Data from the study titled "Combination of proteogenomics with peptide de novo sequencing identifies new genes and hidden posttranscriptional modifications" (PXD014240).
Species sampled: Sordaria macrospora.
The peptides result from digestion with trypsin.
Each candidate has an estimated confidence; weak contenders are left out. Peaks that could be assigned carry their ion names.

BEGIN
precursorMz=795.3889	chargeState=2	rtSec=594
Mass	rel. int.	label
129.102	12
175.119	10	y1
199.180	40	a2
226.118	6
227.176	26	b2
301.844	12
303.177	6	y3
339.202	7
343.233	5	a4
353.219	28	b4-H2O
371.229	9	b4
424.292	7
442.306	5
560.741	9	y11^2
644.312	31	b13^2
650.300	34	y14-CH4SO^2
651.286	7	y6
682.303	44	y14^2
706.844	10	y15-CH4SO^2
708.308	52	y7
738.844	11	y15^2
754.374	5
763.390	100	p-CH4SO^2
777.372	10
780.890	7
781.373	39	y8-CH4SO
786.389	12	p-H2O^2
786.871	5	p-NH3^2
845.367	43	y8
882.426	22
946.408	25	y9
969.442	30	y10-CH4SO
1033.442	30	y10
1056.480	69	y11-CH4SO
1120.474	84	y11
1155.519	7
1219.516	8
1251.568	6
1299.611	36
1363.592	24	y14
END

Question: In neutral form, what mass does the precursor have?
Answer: First m/z − 1.00728, then × 2: 1588.763 Da.

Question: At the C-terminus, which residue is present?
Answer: Arginine, R.

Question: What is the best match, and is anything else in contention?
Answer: {"LLGSVSSTHGNSM(ox)GAR": "99%"}

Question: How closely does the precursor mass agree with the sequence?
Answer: theoretical_mz=795.3887; error=+0.3 ppm.

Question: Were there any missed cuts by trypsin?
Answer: Zero missed sites.

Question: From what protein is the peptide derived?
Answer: WSC domain-containing protein (SMACR_04850, A0A8S8ZXU5), residues 812 to 827.